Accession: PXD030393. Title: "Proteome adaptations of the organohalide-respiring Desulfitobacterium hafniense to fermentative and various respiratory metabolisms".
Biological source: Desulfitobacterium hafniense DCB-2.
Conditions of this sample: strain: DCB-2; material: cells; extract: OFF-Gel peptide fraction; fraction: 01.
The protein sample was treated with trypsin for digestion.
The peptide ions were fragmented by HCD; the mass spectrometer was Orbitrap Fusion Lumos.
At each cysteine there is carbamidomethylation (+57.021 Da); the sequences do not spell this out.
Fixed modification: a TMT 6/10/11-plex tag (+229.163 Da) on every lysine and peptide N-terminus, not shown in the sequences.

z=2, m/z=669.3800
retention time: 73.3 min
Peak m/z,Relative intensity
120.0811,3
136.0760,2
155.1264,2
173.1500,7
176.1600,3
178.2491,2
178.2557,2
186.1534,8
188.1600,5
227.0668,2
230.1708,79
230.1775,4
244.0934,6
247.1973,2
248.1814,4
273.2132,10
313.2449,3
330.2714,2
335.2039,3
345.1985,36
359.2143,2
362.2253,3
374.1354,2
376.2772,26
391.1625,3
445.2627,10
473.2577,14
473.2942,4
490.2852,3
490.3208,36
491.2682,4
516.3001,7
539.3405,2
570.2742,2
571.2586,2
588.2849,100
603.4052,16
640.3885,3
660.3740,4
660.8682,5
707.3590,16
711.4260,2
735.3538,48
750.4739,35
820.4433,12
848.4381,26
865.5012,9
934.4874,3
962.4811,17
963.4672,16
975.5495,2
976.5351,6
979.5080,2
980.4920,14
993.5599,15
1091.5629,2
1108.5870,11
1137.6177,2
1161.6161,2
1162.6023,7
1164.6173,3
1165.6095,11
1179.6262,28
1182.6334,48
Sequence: DQDFINK (99%)
Modified residues: only the fixed ones | Monoisotopic mass: 1336.7393 Da | Precursor mass error: +4.6 ppm | Bonds covered: 6 of 6 | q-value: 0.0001 | Protein: Uncharacterized protein (Dhaf_0623, B8FV43) | Residues: 295-301 | Protein's organism: Desulfitobacterium hafniense
Peak annotations: imm. F 120.0811, cleaved tag 230.1708, internal QD 244.0934, b(1) 345.1985, y(1) 376.2772, internal QDF 391.1625, a(2) 445.2627, b(2) 473.2577, y(2)-NH3 473.2942, y(2) 490.3208, b(3)-H2O 570.2742, b(3)-NH3 571.2586, b(3) 588.2849, y(3) 603.4052, p-H2O++ 660.3740, p-NH3++ 660.8682, a(4) 707.3590, b(4) 735.3538, y(4) 750.4739, a(5) 820.4433, b(5) 848.4381, y(5) 865.5012, a(6) 934.4874, b(6) 962.4811, y(6)-H2O 975.5495, y(6)-NH3 976.5351, y(6) 993.5599